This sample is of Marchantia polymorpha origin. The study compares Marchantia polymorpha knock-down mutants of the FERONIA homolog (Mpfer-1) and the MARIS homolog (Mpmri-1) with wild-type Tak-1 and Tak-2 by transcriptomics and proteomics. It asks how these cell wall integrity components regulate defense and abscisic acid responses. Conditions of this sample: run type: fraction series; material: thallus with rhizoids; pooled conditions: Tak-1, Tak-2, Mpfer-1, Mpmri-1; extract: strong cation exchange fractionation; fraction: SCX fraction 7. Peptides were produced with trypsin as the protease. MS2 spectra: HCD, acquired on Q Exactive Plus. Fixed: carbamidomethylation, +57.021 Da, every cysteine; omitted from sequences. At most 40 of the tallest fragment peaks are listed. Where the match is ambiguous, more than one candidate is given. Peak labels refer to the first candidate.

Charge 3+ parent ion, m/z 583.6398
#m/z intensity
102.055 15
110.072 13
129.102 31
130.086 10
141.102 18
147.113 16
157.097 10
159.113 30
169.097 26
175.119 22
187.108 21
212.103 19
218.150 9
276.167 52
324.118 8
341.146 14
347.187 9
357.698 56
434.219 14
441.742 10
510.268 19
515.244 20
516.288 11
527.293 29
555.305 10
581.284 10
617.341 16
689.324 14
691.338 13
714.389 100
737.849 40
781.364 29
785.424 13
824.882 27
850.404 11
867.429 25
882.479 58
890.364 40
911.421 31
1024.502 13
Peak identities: 175.119 = y1 | 516.288 = y4 | 617.341 = y5 | 714.389 = y6 | 357.698 = y6++ | 785.424 = y7 | 882.479 = y8 | 441.742 = y8++ | 527.293 = b5 | 867.429 = b8 | 434.219 = b8++ | 510.268 = b5-NH3 | 850.404 = b8-NH3 | 141.102 = int PA-CO | 169.097 = int PA | 212.103 = int NP | 341.146 = int PNE | 102.055 = imm. E
Best candidate: KNGLNPNEPAPTNVQR 90%
Modifications: none
Formula: C73H121N25O25
Error: +0.6 ppm
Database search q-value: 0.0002
Measured neutral mass: 1747.898 Da
Order taken from the database: K1-N5, P6-E8, N13-Q15